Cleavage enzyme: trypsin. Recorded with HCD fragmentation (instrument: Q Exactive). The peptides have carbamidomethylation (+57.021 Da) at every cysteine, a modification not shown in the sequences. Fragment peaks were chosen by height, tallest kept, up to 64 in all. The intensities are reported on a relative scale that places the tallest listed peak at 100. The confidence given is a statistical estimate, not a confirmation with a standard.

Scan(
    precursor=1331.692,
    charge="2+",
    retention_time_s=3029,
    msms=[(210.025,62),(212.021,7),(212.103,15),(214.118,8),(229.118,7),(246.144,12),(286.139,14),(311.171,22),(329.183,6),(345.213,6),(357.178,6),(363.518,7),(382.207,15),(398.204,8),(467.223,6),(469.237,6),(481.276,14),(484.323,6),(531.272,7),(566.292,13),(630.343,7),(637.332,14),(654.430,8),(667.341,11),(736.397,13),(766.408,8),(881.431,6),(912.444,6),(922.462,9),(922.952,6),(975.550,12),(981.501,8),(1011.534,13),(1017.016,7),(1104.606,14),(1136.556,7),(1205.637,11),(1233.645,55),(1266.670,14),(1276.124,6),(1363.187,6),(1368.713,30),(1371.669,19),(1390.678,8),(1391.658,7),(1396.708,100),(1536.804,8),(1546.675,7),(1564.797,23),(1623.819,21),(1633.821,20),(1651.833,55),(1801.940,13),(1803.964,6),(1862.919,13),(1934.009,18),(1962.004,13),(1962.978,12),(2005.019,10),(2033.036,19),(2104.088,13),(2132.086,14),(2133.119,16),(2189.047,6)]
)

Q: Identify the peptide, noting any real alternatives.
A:
- IRITGITGYEEYPASPNVAVGEVNL | high

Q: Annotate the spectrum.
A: internal PN (212.10) | internal NV (214.12) | y2-NH3 (229.12) | y2 (246.14) | internal VGE (286.14) | internal PNV (311.17) | internal GITG (329.18) | y3 (345.21) | internal AVGE (357.18) | internal PNVA (382.21) | internal SPNV (398.20) | internal PASPN (467.22) | internal PNVAV (481.28) | b4 (484.32) | y5 (531.27) | internal PASPNV (566.29) | y6 (630.34) | b6 (654.43) | b17-H2O^2+ (922.95) | b9 (975.55) | b18^2+ (981.50) | y10 (1011.53) | b19^2+ (1017.02) | b10 (1104.61) | b11 (1233.65) | y13 (1266.67) | a12 (1368.71) | b12 (1396.71) | a14 (1536.80) | b14 (1564.80) | b15-H2O (1633.82) | b15 (1651.83) | b17 (1862.92) | a18 (1934.01) | b18 (1962.00) | b19 (2033.04) | b20 (2132.09)

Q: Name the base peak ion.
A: Peak m/z 1396.708 -> b12: the first 12 residues (IRITGITGYEEY), charge 1+.

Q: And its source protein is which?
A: Large ribosomal subunit protein bL21c (RPL21, P51412), residues 196 to 220 (other genes whose proteins hold it: 2).

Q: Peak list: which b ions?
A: b4, b6, b9, b10, b11, b12, b14, b15, b17, b18, b19 and b20.